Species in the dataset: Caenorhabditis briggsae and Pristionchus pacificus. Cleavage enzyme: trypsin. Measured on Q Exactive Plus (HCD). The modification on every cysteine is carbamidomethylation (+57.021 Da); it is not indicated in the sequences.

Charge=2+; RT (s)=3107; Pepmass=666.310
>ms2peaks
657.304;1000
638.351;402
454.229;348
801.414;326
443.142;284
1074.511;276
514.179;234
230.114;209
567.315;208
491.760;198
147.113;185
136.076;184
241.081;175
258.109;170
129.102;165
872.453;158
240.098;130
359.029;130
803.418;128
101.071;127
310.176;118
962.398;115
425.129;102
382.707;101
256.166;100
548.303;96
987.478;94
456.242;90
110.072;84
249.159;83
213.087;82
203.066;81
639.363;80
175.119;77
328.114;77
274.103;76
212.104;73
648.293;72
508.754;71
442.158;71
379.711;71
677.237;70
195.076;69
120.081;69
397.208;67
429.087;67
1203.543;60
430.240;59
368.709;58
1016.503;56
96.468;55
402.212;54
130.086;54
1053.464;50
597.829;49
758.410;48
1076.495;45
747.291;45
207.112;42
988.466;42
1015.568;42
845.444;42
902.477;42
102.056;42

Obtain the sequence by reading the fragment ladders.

With a charge of 2+, the precursor at m/z 666.310 amounts to 1330.605 Da as a neutral molecule.

y series | from C-terminus | start H2O + H+ (19.018):
y1 147.113: +128.095 = K
y2 310.176: +163.063 = Y
y3 397.208: +87.032 = S
y4 454.229: +57.021 = G
y5 567.315: +113.086 = L/I
y6 638.351: +71.036 = A
y7 801.414: +163.063 = Y
y8 872.453: +71.039 = A
y9 987.478: +115.025 = D
y10 1074.511: +87.033 = S
y11 1203.543: +129.032 = E
From: last y ion; to: whole peptide (MH+); difference: 128.07 = Q

The matching sequence is QESDAYAIGSYK, which has a calculated mass of 1330.604 Da. Note that the steps do not separate L from I.

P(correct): 99%
Fragment assignments: 147.113 = y1, 310.176 = y2, 397.208 = y3, 454.229 = y4, 567.315 = y5, 638.351 = y6, 801.414 = y7, 872.453 = y8, 987.478 = y9, 1074.511 = y10, 1203.543 = y11, 258.109 = b2, 129.102 = y1-H2O, 130.086 = y1-NH3, 240.098 = b2-H2O, 241.081 = b2-NH3, 328.114 = b3-NH3, 442.158 = b4-H2O, 443.142 = b4-NH3, 514.179 = b5-NH3, 677.237 = b6-NH3, 747.291 = b7-H2O, 101.071 = a1, 230.114 = a2, 657.304 = prec-H2O 2+, 203.066 = internal SD, 274.103 = internal SDA, 102.056 = imm(E), 136.076 = imm(Y)